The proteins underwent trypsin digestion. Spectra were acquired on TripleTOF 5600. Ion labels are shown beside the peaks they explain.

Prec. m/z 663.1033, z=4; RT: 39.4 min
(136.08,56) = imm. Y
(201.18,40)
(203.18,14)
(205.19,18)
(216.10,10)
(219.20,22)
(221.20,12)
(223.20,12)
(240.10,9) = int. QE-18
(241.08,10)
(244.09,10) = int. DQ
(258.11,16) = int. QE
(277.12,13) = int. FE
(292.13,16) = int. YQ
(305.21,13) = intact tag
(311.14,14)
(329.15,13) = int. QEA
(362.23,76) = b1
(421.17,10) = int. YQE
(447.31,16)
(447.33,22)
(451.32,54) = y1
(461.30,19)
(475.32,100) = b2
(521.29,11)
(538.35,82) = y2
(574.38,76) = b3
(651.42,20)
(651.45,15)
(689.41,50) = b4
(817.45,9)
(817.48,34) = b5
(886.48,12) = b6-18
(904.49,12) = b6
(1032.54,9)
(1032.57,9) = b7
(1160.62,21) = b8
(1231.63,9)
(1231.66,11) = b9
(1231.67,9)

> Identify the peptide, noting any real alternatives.
(+304.21)-GIVDQSQQAYQEAFEISK(+304.21) - very high, 99%

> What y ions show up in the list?
y1 and y2.

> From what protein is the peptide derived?
14-3-3 domain-containing protein (YWHAZ, A0ABI7YC41), residues 139 to 156.

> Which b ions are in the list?
b1, b2, b3, b4, b5, b6, b7, b8 and b9.